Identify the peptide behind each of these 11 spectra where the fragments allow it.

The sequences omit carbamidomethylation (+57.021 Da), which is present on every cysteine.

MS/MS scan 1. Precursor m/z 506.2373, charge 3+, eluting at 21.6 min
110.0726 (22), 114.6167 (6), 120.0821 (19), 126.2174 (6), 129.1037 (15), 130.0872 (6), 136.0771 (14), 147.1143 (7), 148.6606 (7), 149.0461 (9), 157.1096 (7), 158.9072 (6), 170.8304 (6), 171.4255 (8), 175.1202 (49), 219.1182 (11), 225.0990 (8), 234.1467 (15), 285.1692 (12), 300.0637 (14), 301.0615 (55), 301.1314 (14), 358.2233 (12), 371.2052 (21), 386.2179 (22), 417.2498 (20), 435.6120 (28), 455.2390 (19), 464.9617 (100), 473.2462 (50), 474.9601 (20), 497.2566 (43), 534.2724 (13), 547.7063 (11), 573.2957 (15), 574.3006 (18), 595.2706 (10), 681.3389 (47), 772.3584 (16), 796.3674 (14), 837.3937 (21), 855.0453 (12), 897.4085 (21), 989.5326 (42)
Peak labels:
110.07: imm(H)
120.08: imm(F)
129.10: y1-H2O
130.09: y1-NH3
136.08: imm(Y)
147.11: y1
234.15: y2
285.17: b2
358.22: a3
371.21: y3
386.22: b3
455.24: b4-H2O
473.25: b4
534.27: y4
681.34: y5
772.36: b7-CH4SO
796.37: y6
897.41: y7
Candidate: RQTSM(ox)TDFYHSK [confident, 99%]
Formula: C64H97N19O22S; Protein: Cyclin-dependent kinase inhibitor 1 (CDKN1A, P38936); Neutral mass: 1515.690 Da; Order not fixed by the main ion series: R1-Q2

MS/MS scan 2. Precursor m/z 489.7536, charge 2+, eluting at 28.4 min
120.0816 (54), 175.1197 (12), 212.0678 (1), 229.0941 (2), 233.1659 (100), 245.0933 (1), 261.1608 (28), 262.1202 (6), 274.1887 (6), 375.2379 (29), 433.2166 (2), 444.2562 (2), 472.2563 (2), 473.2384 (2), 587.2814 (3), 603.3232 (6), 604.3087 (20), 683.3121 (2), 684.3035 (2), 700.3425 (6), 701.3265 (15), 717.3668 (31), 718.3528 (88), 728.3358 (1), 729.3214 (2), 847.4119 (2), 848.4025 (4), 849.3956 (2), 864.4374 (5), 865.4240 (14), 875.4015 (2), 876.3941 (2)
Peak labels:
120.08: imm(F)
175.12: y1
229.09: internal NN
233.17: a2
261.16: b2
262.12: internal FN
274.19: y2
375.24: y3
433.22: y7++
472.26: y4-H2O
473.24: y4-NH3
587.28: y5-NH3
604.31: y5
700.34: y6-H2O
701.33: y6-NH3
718.35: y6
847.41: y7-H2O
848.40: y7-NH3
865.42: y7
Candidate: LFNNN(deam)TVR [probable, 90%] / LFNN(deam)NTVR [unlikely, 5%]
Too few site-determining ions to place the modification firmly.
Formula: C42H67N13O14; Protein: Dual specificity protein phosphatase 21 (DUSP21, Q9H596); Neutral mass: 977.493 Da; Order not fixed by the main ion series: N4-N5

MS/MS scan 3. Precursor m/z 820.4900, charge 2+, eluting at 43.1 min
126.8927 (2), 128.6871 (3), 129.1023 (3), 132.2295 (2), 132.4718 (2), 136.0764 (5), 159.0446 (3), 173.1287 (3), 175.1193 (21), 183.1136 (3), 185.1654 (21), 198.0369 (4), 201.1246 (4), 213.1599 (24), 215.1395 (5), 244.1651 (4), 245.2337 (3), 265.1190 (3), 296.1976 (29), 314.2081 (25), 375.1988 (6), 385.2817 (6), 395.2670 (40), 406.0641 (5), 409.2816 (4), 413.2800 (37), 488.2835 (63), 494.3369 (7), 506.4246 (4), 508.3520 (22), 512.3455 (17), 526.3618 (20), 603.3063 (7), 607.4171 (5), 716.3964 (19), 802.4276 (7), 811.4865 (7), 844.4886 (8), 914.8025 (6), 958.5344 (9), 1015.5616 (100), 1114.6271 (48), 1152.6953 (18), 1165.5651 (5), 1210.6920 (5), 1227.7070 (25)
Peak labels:
173.13: internal TV-CO
175.12: y1
183.11: internal TV-H2O
185.17: a2
201.12: internal TV
213.16: b2
215.14: internal IT
296.20: b3-H2O
314.21: b3
375.20: y3
385.28: a4
395.27: b4-H2O
413.28: b4
488.28: y4
508.35: b5-H2O
526.36: b5
603.31: y5
607.42: b6-H2O
716.40: y6
811.49: p-H2O++
844.49: y7
958.53: y8
1015.56: y9
1114.63: y10
1152.70: b11
1210.69: y11-NH3
1227.71: y11
Candidate: VITVLVGNKIDLAER [confident, 99%]
Formula: C73H130N20O22; Protein: Ras-related protein Rab-30 (RAB30, Q15771); Neutral mass: 1638.965 Da; Order not fixed by the main ion series: V1-I2, A13-E14

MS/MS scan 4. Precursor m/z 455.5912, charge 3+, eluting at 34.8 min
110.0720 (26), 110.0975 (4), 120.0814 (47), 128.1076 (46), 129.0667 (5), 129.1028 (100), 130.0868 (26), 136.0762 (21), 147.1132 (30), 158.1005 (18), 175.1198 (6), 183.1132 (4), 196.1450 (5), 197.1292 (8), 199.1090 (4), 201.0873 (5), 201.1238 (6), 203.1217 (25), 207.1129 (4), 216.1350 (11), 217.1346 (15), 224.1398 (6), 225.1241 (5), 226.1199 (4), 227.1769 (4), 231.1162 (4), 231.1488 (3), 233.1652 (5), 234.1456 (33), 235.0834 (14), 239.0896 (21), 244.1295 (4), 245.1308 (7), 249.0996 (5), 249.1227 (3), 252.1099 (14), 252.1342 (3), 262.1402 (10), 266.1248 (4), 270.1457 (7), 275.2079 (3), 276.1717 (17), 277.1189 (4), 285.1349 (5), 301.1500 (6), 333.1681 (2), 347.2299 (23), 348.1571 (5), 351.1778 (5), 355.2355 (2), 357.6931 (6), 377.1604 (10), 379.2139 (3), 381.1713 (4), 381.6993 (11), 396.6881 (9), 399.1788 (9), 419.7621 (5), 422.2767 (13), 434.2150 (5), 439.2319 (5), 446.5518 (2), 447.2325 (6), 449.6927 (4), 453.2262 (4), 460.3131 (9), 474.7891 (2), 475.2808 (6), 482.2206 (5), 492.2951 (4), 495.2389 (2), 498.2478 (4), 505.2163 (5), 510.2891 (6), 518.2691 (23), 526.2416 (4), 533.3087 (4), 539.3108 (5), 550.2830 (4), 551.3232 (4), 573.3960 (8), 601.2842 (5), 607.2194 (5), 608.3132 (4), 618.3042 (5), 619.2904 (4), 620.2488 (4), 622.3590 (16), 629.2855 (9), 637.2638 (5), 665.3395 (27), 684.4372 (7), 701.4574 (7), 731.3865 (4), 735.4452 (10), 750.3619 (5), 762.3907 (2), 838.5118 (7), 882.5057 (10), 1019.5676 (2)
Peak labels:
110.07: imm(H)
128.11: a1
129.10: y1-H2O
130.09: y1-NH3
147.11: y1
216.14: y2-H2O
234.15: y2
252.13: b2-H2O
270.15: b2
347.23: y3
355.24: internal QLI
396.69: b6++
419.76: y7++
453.23: b7++
460.31: y4
474.79: y8-H2O++
475.28: y8-NH3++
492.30: internal HQLI
539.31: y9-H2O++
573.40: y5
684.44: y6-NH3
701.46: y6
838.51: y7
Candidate: (ac)-LNEQHQLILSK [confident, 99%]
Formula: C60H101N17O19; Protein: Stromal membrane-associated protein 1 (SMAP1, Q8IYB5); Neutral mass: 1363.752 Da; Order not fixed by the main ion series: L1-N2, E3-Q4

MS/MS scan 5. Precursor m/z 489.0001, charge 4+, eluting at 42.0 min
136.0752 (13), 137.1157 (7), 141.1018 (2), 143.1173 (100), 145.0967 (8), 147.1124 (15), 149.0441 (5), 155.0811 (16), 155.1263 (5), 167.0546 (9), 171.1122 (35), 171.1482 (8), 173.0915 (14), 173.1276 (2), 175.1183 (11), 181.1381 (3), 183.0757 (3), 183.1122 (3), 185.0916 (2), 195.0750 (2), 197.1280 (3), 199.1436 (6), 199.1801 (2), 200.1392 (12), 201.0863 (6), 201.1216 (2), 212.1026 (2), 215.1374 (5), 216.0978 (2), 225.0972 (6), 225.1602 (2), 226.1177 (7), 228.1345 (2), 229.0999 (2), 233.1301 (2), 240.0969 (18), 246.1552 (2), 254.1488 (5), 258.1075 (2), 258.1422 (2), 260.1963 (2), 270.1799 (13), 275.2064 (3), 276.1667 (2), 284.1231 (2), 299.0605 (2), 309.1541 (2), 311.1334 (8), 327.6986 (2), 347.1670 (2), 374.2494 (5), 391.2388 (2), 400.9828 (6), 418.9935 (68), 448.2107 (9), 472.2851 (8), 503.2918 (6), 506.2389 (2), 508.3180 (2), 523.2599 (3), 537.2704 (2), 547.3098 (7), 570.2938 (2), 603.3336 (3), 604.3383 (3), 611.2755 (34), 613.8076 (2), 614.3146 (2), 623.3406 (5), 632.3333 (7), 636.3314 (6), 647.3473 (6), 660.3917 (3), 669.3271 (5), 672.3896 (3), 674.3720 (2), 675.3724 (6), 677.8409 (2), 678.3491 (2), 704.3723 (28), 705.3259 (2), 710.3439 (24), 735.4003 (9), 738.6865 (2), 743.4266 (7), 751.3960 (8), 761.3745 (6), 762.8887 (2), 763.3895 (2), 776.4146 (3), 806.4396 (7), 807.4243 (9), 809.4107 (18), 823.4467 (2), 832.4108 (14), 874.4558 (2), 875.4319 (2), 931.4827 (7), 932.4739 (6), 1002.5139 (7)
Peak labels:
143.12: a2
147.11: y1
171.11: b2
374.25: y3
503.29: y4
570.29: y10++
613.81: y11++
614.31: y11++ isotope
632.33: y5
669.33: y12-NH3++
677.84: y12++
761.37: y6
762.89: y14++
763.39: y14++ isotope
832.41: y7
931.48: y8
1002.51: y9
Candidate: GIEQAVQSHAVAEEEARK selected as M+1 [probable, 90%]
Formula: C81H134N26O30; Protein: MICOS complex subunit MIC60 (IMMT, Q16891); Neutral mass: 1951.971 Da (M+1 peak); Order not fixed by the main ion series: G1-I2, E3-Q4, A5-V6, A16-R17

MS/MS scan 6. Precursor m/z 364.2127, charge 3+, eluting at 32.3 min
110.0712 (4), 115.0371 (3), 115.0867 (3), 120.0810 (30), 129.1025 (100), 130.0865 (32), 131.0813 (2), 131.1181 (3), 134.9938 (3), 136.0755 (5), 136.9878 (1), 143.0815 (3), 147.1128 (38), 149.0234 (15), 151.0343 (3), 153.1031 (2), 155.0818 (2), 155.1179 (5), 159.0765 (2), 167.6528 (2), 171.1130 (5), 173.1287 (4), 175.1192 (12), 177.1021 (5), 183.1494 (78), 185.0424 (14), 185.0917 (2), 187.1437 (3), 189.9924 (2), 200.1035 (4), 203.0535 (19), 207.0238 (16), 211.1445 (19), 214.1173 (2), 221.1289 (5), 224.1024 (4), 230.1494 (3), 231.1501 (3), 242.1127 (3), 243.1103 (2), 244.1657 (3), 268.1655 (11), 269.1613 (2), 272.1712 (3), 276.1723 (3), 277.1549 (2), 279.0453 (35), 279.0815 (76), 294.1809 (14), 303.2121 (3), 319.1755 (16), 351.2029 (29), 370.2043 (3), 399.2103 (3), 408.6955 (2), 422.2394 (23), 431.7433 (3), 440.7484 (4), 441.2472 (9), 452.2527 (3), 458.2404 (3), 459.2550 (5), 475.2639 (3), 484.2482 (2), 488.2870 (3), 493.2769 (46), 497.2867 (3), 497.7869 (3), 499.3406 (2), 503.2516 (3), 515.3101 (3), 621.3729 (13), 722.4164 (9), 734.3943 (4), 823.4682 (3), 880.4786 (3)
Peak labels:
115.09: internal AA-CO
120.08: imm(F)
129.10: y1-H2O
130.09: y1-NH3
131.08: internal GT-CO
143.08: internal AA
147.11: y1
159.08: internal GT
171.11: internal LG
183.15: a2
200.10: internal AAG
211.14: b2
230.15: internal TK
268.17: b3
276.17: y2-H2O
277.15: y2-NH3
294.18: y2
351.20: y3
422.24: y4
431.74: y9-H2O++
440.75: y9++
452.25: b5-H2O
488.29: y10-H2O++
493.28: y5
497.29: y10++
497.79: y10++ isotope
621.37: y6
722.42: y7
823.47: y8
Candidate: PLGTTKAAGFK [confident, 99%]
Formula: C50H83N13O14; Protein: UPF0461 protein C5orf24 (C5orf24, Q7Z6I8); Neutral mass: 1089.616 Da; Order not fixed by the main ion series: none

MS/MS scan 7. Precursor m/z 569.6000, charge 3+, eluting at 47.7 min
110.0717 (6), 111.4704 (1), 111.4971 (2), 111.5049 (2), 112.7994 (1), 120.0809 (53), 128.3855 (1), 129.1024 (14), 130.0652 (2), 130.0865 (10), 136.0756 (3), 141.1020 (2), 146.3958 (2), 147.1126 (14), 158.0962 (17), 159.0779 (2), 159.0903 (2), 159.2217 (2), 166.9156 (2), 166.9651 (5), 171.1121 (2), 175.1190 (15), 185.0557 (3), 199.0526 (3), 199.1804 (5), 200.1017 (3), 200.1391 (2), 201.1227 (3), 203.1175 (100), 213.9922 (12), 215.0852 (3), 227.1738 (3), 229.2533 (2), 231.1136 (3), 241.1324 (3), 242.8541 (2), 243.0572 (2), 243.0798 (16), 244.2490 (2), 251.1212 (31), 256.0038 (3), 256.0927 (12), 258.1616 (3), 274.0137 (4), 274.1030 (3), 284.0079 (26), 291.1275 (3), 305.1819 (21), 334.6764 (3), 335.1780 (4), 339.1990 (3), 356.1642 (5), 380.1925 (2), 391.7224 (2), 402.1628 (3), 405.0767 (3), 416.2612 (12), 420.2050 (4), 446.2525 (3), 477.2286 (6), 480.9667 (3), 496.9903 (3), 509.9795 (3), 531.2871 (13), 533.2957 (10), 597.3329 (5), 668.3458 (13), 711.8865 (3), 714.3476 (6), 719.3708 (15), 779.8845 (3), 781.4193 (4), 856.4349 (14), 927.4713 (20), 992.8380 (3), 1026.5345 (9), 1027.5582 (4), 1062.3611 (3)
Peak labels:
110.07: imm(H)
120.08: imm(F)
129.10: y1-H2O
130.09: y1-NH3
147.11: y1
159.09: imm(W)
251.12: a2
256.09: internal DSA-H2O
274.10: internal DSA
305.18: y3
402.16: internal DSAQ
420.21: y4
533.30: y5
714.35: y13++
719.37: y6
856.43: y7
927.47: y8
1026.53: y9
Candidate: FMDSAQVAHWLDGTK selected as M+1 [likely, 75%] / FMDSAQ(deam)VAHWLDGTK [unlikely, 15%]
Either deamidation, or the instrument picked a heavier isotope.
Protein: Band 4.1-like protein 5 (EPB41L5, Q9HCM4); Neutral mass: 1705.778 Da (M+1 peak)

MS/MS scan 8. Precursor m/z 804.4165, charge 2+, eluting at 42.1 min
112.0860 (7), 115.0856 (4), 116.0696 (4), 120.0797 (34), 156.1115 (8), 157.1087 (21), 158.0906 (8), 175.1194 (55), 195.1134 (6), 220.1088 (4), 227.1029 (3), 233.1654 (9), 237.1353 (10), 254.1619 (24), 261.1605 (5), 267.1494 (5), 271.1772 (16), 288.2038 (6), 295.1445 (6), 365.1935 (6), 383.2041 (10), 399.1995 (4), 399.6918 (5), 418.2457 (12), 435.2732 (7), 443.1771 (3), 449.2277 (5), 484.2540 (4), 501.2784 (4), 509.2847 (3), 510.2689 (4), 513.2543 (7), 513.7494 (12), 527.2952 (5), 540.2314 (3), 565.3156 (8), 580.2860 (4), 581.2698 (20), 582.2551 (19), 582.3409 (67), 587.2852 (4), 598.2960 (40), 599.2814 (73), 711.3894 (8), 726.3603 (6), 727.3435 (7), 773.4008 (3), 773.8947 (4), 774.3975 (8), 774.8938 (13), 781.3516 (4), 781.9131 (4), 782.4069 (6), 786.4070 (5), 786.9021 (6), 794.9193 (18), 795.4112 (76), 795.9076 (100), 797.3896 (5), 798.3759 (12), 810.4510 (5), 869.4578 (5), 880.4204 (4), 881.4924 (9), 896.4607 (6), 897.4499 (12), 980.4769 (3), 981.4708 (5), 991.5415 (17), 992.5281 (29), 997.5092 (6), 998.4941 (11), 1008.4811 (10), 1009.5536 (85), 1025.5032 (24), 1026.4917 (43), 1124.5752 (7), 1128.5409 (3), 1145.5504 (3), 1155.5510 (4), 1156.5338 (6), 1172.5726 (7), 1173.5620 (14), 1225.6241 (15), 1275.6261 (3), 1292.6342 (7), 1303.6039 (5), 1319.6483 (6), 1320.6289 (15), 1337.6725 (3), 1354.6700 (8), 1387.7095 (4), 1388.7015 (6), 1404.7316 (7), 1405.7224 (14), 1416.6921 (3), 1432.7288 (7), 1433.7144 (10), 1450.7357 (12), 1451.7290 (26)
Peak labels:
112.09: imm(R-NH3)
120.08: imm(F)
157.11: y1-H2O
158.09: y1-NH3
175.12: y1
227.10: internal PQ(deam)
233.17: internal FI-CO
237.14: b2-NH3
254.16: b2
261.16: internal FI
267.15: internal FF-CO
271.18: y2-NH3
288.20: y2
295.14: internal FF
365.19: b3-H2O
383.20: b3
399.69: b7++
418.25: y3-NH3
435.27: y3
443.18: internal PQ(deam)TD
449.23: b8++
484.25: b4
513.75: b9++
565.32: y4-NH3
581.27: b5-H2O
582.26: b5-NH3
582.34: y4
587.29: b10++
599.28: b5
711.39: y5
726.36: y12++
727.34: b6
781.35: b7-NH3
795.41: p-H2O++
795.91: p-NH3++
798.38: b7
810.45: y6
869.46: a8
880.42: b8-NH3
881.49: y7
897.45: b8
991.54: y8-H2O
992.53: y8-NH3
998.49: a9
1008.48: b9-H2O
1009.55: y8
1026.49: b9
1124.58: y9
1155.55: b10-H2O
1156.53: b10-NH3
1173.56: b10
1225.62: y10
1292.63: a11
1303.60: b11-NH3
1320.63: b11
1354.67: y11
1405.72: a12
1416.69: b12-NH3
1433.71: b12
1451.73: y12
Candidate: RPQ(deam)TDQAVEFFIR [confident, 99%]
Formula: C72H110N20O22; Protein: Stromal membrane-associated protein 1 (SMAP1, Q8IYB5); Neutral mass: 1606.818 Da; Order not fixed by the main ion series: none

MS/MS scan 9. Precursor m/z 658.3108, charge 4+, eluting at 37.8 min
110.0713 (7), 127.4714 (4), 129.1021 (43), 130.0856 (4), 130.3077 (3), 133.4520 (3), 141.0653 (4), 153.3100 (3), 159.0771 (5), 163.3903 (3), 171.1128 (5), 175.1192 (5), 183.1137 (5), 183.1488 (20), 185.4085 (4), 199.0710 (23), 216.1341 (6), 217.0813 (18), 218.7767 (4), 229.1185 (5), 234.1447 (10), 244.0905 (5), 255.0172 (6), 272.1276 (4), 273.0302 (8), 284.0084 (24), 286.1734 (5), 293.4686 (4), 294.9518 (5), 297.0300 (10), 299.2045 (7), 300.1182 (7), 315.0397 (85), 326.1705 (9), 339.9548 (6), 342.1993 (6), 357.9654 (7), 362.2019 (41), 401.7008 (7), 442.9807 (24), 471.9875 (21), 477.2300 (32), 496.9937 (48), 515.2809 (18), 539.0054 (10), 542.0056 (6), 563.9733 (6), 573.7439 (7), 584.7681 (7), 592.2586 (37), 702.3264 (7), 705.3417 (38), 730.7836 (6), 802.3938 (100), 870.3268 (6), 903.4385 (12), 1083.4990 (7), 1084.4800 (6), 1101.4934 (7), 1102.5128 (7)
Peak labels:
110.07: imm(H)
129.10: y1-H2O
130.09: y1-NH3
183.11: b2-NH3
216.13: y2-H2O
234.14: y2
244.09: internal DGA
299.20: b3
326.17: internal PLD
362.20: y4
401.70: y8++
477.23: y5
515.28: b5
584.77: b11++
592.26: y6
705.34: y7
802.39: y8
903.44: y9
1101.49: y11-H2O
Candidate: KAVTDTHENGDLGTASETPLDDGASK selected as M+1 [probable, 90%]
Formula: C107H173N31O46; Protein: Golgi-associated PDZ and coiled-coil motif-containing protein (GOPC, Q9HD26); Neutral mass: 2629.214 Da (M+1 peak); Order not fixed by the main ion series: K1-V3, T4-D5, T6-D11, L12-E17, G23-A24, S25-K26

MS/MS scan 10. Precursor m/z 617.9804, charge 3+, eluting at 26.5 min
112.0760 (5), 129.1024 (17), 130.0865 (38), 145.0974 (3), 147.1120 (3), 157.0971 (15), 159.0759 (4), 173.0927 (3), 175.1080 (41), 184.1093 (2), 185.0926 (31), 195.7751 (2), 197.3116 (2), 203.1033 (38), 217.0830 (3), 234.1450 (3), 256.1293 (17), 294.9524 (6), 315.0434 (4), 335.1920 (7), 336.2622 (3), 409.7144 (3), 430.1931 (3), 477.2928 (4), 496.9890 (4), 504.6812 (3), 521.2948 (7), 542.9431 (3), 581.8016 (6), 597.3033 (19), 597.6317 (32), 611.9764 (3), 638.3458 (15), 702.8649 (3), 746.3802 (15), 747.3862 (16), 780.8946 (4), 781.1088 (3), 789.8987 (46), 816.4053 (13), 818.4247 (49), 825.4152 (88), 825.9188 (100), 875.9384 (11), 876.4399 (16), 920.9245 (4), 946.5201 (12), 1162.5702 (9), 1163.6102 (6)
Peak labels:
129.10: y1-H2O
130.09: y1-NH3
145.10: internal TA-CO
147.11: y1
159.08: internal AS
173.09: internal TA
175.11: a2
185.09: b2-H2O
203.10: b2
217.08: internal SE
234.15: y2
256.13: b3-H2O
335.19: y3
409.71: y8++
430.19: b5-H2O
521.29: y5
581.80: y11++
611.98: p-H2O+++
638.35: y12++
702.86: y13++
746.38: y14++
780.89: y15-H2O++
789.90: y15++
816.41: y16-H2O++
818.42: y8
825.42: y16++
825.92: y16++ isotope
875.94: y17++
876.44: y17++ isotope
946.52: y9
Candidate: TTASSELSEKPAESVTSK [confident, 99%]
Formula: C76H130N20O33; Protein: Centromere protein U (CENPU, Q71F23); Neutral mass: 1850.919 Da; Order not fixed by the main ion series: S8-E9, P11-E13, S14-V15

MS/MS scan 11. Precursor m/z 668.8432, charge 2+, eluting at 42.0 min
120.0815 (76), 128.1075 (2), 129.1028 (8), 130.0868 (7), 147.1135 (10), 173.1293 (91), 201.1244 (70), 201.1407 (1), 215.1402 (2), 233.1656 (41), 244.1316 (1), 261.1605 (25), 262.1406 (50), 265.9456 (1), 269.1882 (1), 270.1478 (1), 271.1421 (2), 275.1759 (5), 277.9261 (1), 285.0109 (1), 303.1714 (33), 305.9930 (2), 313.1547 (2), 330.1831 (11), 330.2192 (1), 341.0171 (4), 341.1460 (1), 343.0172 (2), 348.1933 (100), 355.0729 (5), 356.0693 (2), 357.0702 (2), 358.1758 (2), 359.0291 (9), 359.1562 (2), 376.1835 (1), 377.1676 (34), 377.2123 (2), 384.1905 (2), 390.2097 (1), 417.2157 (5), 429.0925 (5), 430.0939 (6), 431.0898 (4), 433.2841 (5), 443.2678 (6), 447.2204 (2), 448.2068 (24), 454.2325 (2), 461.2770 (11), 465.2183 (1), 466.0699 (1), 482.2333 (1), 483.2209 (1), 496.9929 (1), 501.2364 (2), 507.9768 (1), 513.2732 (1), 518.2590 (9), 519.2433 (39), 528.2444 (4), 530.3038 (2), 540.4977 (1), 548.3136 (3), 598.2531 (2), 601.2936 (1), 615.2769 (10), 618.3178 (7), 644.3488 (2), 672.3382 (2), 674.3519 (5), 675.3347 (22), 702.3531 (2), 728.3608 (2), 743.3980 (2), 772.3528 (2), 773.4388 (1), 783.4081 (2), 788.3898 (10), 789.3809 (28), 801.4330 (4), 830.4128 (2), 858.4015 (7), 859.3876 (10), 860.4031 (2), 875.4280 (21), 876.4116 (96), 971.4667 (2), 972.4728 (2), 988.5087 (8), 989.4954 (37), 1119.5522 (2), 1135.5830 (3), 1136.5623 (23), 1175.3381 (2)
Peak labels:
120.08: imm(F)
129.10: y1-H2O
130.09: y1-NH3
147.11: y1
173.13: a2
201.12: b2
233.17: internal LF-CO
244.13: y2-H2O
261.16: internal LF
262.14: y2
271.14: internal NGV
330.18: b3-H2O
348.19: b3
358.18: internal SNGV
359.16: y3-H2O
377.17: y3
433.28: a4
443.27: b4-H2O
448.21: y4
461.28: b4
501.24: y5-H2O
519.24: y5
530.30: b5-H2O
548.31: b5
618.32: y6
644.35: b6-H2O
675.33: y7
702.35: b7-NH3
772.35: y8-NH3
789.38: y8
858.40: y9-H2O
859.39: y9-NH3
876.41: y9
972.47: y10-NH3
989.50: y10
1136.56: y11
Candidate: SLFLSNGVAAN(deam)DK [confident, 99%]
Formula: C58H93N15O21; Protein: Dual specificity protein phosphatase 21 (DUSP21, Q9H596); Neutral mass: 1335.672 Da; Order not fixed by the main ion series: S1-L2

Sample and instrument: The sample originates from Homo sapiens. The enzyme used for digestion was trypsin. Peptides were fragmented with HCD.